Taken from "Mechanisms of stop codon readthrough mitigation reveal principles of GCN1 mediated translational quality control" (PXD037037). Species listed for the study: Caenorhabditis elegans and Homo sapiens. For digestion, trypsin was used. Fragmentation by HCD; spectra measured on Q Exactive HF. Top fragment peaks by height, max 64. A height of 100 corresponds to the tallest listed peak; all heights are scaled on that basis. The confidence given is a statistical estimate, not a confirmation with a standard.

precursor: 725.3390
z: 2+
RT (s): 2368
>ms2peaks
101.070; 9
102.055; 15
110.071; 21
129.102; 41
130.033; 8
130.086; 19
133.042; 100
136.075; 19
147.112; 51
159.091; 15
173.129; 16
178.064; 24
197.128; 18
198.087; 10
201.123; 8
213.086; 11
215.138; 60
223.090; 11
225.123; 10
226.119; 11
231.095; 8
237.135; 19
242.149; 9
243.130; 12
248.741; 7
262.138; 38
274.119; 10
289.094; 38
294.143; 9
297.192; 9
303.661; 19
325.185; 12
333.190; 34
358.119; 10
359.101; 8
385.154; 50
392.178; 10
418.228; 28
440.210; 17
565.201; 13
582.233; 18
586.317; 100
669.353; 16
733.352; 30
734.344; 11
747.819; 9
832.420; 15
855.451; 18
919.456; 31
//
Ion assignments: y1+ +K 147.112, y2+ +D 262.138, y4+ +GV 418.228, y6+ +PA 586.317, y7+ +M[+15.9949] 733.352, y8+ +V 832.420, y9+ +S 919.456, b2+ +EL 243.130, y1-H2O+ 129.102, y1-NH3+ 130.086, y7-CH4SO+ 669.353, y9-CH4SO+ 855.451, b2-H2O+ 225.123, b3-H2O+ 385.154, a1+ 102.055, a2+ 215.138, internal-PAG 226.119, internal-LC[+57.0215] 274.119, internal-C[+57.0215]Q 289.094, internal-PAGV 325.185, internal-PAGVD 440.210, Imm-Q 101.070, Imm-C(cam) 133.042
Peptide: ELC[+57.0215]QSVM[+15.9949]PAGVDK, 99%
Elemental formula: C59H100N16O22S2; Calculated monoisotopic mass: 1448.6640 Da; Precursor mass error: -0.3 ppm; Share of listed intensity explained: 68%; From protein: Nuclear pore complex protein Nup205 (NUP205, Q92621); Species: Homo sapiens; Neutral mass: 1448.663 Da